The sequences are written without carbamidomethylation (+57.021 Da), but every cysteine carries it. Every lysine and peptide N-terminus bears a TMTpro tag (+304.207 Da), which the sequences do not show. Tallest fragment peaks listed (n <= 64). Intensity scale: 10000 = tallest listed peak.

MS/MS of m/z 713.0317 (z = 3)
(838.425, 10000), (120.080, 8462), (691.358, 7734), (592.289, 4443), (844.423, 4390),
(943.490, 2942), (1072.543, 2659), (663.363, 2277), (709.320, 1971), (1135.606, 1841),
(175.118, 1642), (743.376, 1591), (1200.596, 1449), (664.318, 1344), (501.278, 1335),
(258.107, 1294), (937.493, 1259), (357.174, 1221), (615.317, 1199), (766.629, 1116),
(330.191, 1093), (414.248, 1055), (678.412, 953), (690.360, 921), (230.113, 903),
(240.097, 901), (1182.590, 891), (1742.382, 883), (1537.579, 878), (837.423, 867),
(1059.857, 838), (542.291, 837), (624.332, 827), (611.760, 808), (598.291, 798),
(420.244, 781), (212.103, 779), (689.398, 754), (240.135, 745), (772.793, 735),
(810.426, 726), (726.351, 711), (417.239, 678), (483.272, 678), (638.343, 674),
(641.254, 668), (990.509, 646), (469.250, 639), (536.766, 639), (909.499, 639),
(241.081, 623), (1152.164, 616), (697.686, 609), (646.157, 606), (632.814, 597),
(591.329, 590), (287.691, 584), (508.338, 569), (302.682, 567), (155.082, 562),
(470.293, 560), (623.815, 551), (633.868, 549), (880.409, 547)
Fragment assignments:
175.12	y1 +R
414.25	y4 +PAA
501.28	y5 +S
615.32	y6 +N
743.38	y7 +Q
844.42	y8 +T
943.49	y9 +V
1072.54	y10 +E
536.77	y10^2+
1200.60	y11 +Q
420.24	b1 +D
592.29	b3 +DG
691.36	b4 +V
838.43	b5 +F
937.49	b6 +V
483.27	y5-18
598.29	y6-17
726.35	y7-17
1182.59	y11-18
663.36	a4
810.43	a5
909.50	a6
212.10	internal TQ-18
230.11	internal TQ
240.10	internal QE-18
240.14	internal PAA
258.11	internal QE
357.17	internal VQE
120.08	imm. F
Sequence: DDGVFVQEVTQNSPAAR (prob. 99%)
Mods: only the fixed ones; Elemental formula: C85[13C]7H146N24[15N]2O32; Calculated mass: 2136.0772 Da; Bond coverage: 13 of 16; Source protein: Neuroblast differentiation-associated protein AHNAK (AHNAK, Q09666); Organism: Homo sapiens; Measured neutral mass: 2136.073 Da; Residues whose order the peaks leave open: D2-G3, P14-A16

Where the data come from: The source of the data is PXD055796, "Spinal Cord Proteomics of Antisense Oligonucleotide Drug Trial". The specimen is from Homo sapiens. Conditions of this sample: run type: fraction series; material: spinal cord tissue; extract: high-pH reversed-phase peptide fraction; fraction: 49. The protein sample was treated with trypsin for digestion. Mass spectrometer: Orbitrap Astral. Fragmentation method: HCD.